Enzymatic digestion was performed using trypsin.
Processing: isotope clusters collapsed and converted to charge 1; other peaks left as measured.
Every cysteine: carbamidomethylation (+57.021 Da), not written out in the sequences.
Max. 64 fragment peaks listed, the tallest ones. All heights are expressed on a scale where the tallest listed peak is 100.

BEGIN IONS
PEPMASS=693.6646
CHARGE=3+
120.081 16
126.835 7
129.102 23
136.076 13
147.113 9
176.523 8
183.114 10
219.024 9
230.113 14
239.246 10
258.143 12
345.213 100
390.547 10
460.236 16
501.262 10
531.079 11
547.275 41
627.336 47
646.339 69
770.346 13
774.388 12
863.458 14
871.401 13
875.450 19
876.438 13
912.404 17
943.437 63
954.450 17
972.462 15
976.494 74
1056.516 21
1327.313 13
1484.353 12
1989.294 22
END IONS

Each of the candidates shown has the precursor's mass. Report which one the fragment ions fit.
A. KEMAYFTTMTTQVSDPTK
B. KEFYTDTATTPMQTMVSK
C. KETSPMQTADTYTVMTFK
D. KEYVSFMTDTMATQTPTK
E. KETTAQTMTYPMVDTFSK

Candidate A, KEMAYFTTMTTQVSDPTK. Matching b and y ions: 12 for A, 2 for B, 2 for C, 3 for D and 3 for E.

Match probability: 99%
Matched peaks:
- immonium F, 120.08
- y1-H2O, 129.10
- immonium Y, 136.08
- y1, 147.11
- internal TQ, 230.11
- b2, 258.14
- y3, 345.21
- y4, 460.24
- y5, 547.28
- y6, 646.34
- b6, 770.35
- y7, 774.39
- b7, 871.40
- y8, 875.45
- b8-H2O, 954.45
- b8, 972.46
- y9, 976.49